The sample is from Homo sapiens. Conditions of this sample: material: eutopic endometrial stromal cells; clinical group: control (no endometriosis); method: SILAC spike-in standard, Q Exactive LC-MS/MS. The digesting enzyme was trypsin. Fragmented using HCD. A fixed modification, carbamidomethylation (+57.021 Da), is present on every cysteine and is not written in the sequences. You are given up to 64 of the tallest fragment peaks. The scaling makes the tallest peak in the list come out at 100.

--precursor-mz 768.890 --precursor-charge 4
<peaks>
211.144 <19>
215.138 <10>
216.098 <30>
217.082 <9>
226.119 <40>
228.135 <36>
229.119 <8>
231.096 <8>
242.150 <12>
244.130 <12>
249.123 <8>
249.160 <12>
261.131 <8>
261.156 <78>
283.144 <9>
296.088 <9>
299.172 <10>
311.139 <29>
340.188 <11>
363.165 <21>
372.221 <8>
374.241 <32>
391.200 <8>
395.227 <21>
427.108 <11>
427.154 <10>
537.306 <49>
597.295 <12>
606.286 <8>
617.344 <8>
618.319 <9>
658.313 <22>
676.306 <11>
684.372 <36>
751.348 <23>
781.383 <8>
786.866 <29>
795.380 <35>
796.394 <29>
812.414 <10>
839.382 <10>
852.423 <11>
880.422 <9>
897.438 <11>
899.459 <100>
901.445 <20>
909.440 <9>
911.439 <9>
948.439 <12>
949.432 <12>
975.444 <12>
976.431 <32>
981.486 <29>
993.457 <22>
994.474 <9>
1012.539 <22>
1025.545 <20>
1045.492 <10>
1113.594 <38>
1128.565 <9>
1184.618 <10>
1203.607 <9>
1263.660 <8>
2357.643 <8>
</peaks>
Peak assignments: 211.144 (PI internal); 215.138 (TL internal); 216.098 (SQ internal); 228.135 (IN internal); 242.150 (b_2); 244.130 (y_2-NH3); 261.156 (y_2); 283.144 (FY-CO internal); 299.172 (AIN internal); 311.139 (FY internal); 340.188 (PIE internal); 363.165 (SQF internal); 374.241 (y_3); 391.200 (YIN internal); 537.306 (y_4); 606.286 (b_15^3); 658.313 (b_11-NH3^2); 676.306 (b_6-NH3); 684.372 (y_5); 751.348 (b_12-NH3^2); 786.866 (b_13-NH3^2); 795.380 (b_13^2); 839.382 (b_7-NH3); 899.459 (y_7); 975.444 (b_8-H2O); 976.431 (b_8-NH3); 993.457 (b_8); 1012.539 (y_8); 1113.594 (y_9); 1184.618 (y_10); 1203.607 (b_10)
Peptide call: QLEHNAYHPIEWAINAATLSQFYINK via the M+1 peak (confidence 0.70); or QLEHNAYHPIEWAIN(+0.98)AATLSQFYINK (confidence 0.20)
Protein's organism: Homo sapiens
Observed mass: 3071.531 Da (M+1 peak)